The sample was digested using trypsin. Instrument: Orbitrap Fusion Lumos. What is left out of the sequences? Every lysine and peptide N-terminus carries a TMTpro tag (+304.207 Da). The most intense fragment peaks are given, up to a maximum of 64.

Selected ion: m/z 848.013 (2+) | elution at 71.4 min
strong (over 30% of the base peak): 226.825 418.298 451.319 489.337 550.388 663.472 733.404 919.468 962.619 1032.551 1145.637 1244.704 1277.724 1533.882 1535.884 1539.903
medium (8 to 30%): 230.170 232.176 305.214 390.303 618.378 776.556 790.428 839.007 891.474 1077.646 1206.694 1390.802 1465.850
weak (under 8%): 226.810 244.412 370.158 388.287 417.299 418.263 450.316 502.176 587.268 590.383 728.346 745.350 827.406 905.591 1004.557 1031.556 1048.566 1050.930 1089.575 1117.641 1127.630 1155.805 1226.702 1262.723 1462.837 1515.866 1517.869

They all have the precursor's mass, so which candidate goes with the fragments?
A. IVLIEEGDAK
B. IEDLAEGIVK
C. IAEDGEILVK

Pick C, IAEDGEILVK. Matches among the b and y ions: 4 for A, 8 for B and 18 for C.

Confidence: 0.99
Peaks accounted for: 305.21 [whole tag] | 390.30 [a1] | 418.30 [b1] | 451.32 [y1] | 489.34 [b2] | 550.39 [y2] | 590.38 [a3] | 618.38 [b3] | 663.47 [y3] | 733.40 [b4] | 776.56 [y4] | 790.43 [b5] | 839.01 [precursor-H2O++] | 891.47 [a6] | 905.59 [y5] | 919.47 [b6] | 962.62 [y6] | 1004.56 [a7] | 1032.55 [b7] | 1077.65 [y7] | 1117.64 [a8] | 1127.63 [b8-H2O] | 1145.64 [b8] | 1206.69 [y8] | 1226.70 [b9-H2O] | 1244.70 [b9] | 1277.72 [y9]